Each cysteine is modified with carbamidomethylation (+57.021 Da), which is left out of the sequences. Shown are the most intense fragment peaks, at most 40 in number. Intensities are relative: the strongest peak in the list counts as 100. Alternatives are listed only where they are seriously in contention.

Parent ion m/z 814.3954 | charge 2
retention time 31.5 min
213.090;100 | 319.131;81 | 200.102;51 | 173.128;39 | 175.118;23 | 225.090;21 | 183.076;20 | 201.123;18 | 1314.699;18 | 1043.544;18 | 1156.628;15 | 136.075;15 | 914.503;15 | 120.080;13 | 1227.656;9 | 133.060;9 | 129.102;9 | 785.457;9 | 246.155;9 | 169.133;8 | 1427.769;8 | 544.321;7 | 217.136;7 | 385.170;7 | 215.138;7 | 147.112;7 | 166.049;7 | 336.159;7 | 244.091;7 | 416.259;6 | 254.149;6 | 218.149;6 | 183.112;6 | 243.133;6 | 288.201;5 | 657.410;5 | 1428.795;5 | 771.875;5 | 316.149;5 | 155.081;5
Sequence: TVDSICSYEEILAK (0.90)
Mods: only the fixed ones
Elemental formula: C70H114N16O26S
Calculated monoisotopic mass: 1626.7811 Da
Error: -3.0 ppm
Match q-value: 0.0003
Protein: CCA tRNA nucleotidyltransferase, mitochondrial (CCA1, P21269)
Position in protein: 407-420
Taxon: Saccharomyces cerevisiae
Precursor neutral mass: 1626.776 Da
Labelled peaks: {"y1-H2O": 129.102, "immonium Y": 136.075, "y1": 147.112, "a2": 173.128, "b2-H2O": 183.112, "b2": 201.123, "y2": 218.149, "b3": 316.149, "b4-H2O": 385.170}

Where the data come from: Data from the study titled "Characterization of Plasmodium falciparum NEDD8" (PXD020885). The sample was prepared from Saccharomyces cerevisiae. Sample details: strain: BY4741; material: anti-HA immunoprecipitate of cell lysate; genotype: rub1 deletion expressing HA-tagged P. falciparum NEDD8; treatment: anti-HA immunoprecipitation; medium: YPD; extract: in-gel tryptic digest. Digested with trypsin. Instrument = Q Exactive HF; fragmentation = HCD.